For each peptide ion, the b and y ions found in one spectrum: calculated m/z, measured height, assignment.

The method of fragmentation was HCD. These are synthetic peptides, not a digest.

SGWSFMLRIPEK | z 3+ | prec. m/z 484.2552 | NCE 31
145.061		20 "b2"
147.113		14 "y1"
331.140		7 "b3"
373.208		18 "y3"
443.763		10 "y7++"
486.292		4 "y4"
517.297		23 "y8++"
560.813		100 "y9++"
642.393		7 "y5"
653.852		31 "y10++"
682.363		30 "y11++"
755.477		18 "y6"
886.518		23 "y7"
1033.586		10 "y8"
1120.618		12 "y9"

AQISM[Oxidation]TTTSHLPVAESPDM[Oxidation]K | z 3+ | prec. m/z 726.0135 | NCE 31
147.113		5 "y1"
200.103		100 "b2"
294.148		21 "y2"
313.187		13 "b3"
400.219		3 "b4"
495.234		16 "y9++"
506.228		23 "y4"
537.748		3 "b10++"
593.260		15 "y5"
620.306		2 "y11++"
648.302		2 "b6"
714.345		7 "y13++"
722.303		6 "y6"
764.869		3 "y14++"
793.340		16 "y7"
815.393		10 "y15++"
888.911		10 "y16++"
892.408		4 "y8"
932.427		41 "y17++"
988.969		28 "y18++"
989.461		79 "y9"
1074.488		2 "b10"
1102.545		6 "y10"
1187.573		2 "b11"
1239.604		2 "y11"

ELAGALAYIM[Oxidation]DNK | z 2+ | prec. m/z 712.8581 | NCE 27
147.113		2 "y1"
243.134		43 "b2"
261.156		8 "y2"
314.171		13 "b3"
371.193		9 "b4"
376.183		10 "y3"
400.186		1 "y6++"
435.705		1 "y7++"
442.230		28 "b5"
492.247		3 "y8++"
523.218		26 "y4"
527.766		1 "y9++"
555.314		13 "b6"
591.795		4 "y11++"
626.351		8 "b7"
636.302		30 "y5"
648.337		1 "y12++"
789.414		5 "b8"
799.365		65 "y6"
870.403		100 "y7"
902.498		2 "b9"
983.487		62 "y8"
1049.534		1 "b10"
1054.524		13 "y9"
1111.545		35 "y10"
1164.561		1 "b11"
1182.582		34 "y11"

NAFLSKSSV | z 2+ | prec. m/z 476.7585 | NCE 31
118.086		9 "y1"
186.087		66 "b2"
205.118		9 "y2"
310.684		1 "y6++"
333.156		61 "b3"
384.219		4 "y7++"
420.245		38 "y4"
446.240		2 "b4"
507.277		100 "y5"
533.272		1 "b5"
620.361		73 "y6"
748.399		2 "b7"
767.430		48 "y7"
835.431		1 "b8"
838.467		3 "y8"

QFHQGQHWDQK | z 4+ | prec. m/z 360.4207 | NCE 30
147.113		82 "y1"
207.100		9 "b3++"
275.171		100 "y2"
281.137		3 "y6+++"
288.642		2 "y4++"
299.640		3 "b5++"
357.172		30 "y5++"
388.516		33 "y9+++"
390.198		76 "y3"
413.193		60 "b3"
437.539		7 "y10+++"
449.712		16 "y7++"
513.741		6 "y8++"
525.239		23 "b8++"
576.278		75 "y4"
582.752		10 "b9++"
598.273		43 "b5"
713.337		18 "y5"
898.417		3 "y7"

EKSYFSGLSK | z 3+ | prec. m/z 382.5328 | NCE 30
147.113		77 "y1"
173.092		2 "b3++"
234.145		100 "y2"
258.145		31 "b2"
345.177		15 "b3"
347.229		19 "y3"
404.250		62 "y4"
491.282		88 "y5"
638.351		3 "y6"

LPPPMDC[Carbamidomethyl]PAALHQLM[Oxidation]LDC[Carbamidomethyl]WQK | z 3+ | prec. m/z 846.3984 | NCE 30
147.113		9 "y1"
211.144		45 "b2"
275.171		7 "y2"
308.197		7 "b3"
461.251		3 "y3"
621.281		18 "y4"
687.818		9 "y10++"
736.308		6 "y5"
844.901		3 "b15++"
849.392		9 "y6"
943.939		11 "y15++"
996.428		9 "y7"
1001.453		3 "y16++"
1050.475		6 "b10"
1066.973		3 "y17++"
1109.512		12 "y8"
1115.499		29 "y18++"
1163.559		4 "b11"
1164.026		100 "y19++"
1237.570		11 "y9"
1374.629		3 "y10"

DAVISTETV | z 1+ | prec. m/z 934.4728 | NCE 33
118.086		3 "y1"
187.071		33 "b2"
219.134		11 "y2"
286.140		100 "b3"
348.177		2 "y3"
399.224		18 "b4"
449.224		1 "y4"
486.256		4 "b5"

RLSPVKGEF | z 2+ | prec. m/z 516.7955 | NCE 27
166.086		13 "y1"
227.642		1 "b4++"
270.192		2 "b2"
295.129		3 "y2"
341.224		1 "b6++"
352.150		7 "y3"
357.224		10 "b3"
369.735		10 "b7++"
434.256		100 "b8++"
454.277		1 "b4"
480.245		20 "y4"
553.346		62 "b5"
579.314		1 "y5"
676.366		4 "y6"
681.441		49 "b6"
738.462		10 "b7"
763.398		1 "y7"
867.505		3 "b8"
876.483		1 "y8"

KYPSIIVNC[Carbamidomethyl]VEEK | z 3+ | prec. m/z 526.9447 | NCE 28
147.113		24 "y1"
276.155		7 "y2"
405.198		16 "y3"
439.208		5 "y7++"
476.250		6 "b4"
504.266		16 "y4"
589.334		98 "b5"
664.297		26 "y5"
702.419		64 "b6"
778.340		100 "y6"
801.487		5 "b7"
877.408		67 "y7"
990.492		6 "y8"

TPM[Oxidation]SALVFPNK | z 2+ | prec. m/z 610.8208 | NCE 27
147.113		6 "y1"
199.108		12 "b2"
261.156		6 "y2"
346.143		3 "b3"
358.208		68 "y3"
359.218		7 "y6++"
433.175		5 "b4"
504.212		9 "b5"
505.277		39 "y4"
511.771		11 "y9++"
560.297		100 "y10++"
604.345		16 "y5"
617.296		11 "b6"
716.365		14 "b7"
717.429		17 "y6"
788.466		11 "y7"
863.433		10 "b8"
875.499		21 "y8"
960.486		1 "b9"
1022.534		12 "y9"
1074.529		1 "b10"
1119.587		1 "y10"

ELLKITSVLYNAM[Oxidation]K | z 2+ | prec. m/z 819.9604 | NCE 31
147.113		14 "y1"
243.134		79 "b2"
294.148		30 "y2"
356.218		27 "b3"
365.185		15 "y3"
479.228		25 "y4"
484.313		19 "b4"
597.397		49 "b5"
673.390		5 "b12++"
698.445		13 "b6"
698.897		18 "y12++"
755.376		35 "y6"
854.444		19 "y7"
884.545		13 "b8"
941.476		34 "y8"
997.629		16 "b9"
1042.524		100 "y9"
1155.608		81 "y10"
1283.703		18 "y11"

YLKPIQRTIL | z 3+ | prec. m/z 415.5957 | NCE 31
132.102		22 "y1"
277.155		6 "b2"
420.769		17 "y7++"
450.277		2 "b7++"
484.816		13 "y8++"
500.801		5 "b8++"
502.335		9 "y4"
630.393		32 "y5"
743.477		14 "y6"
840.530		100 "y7"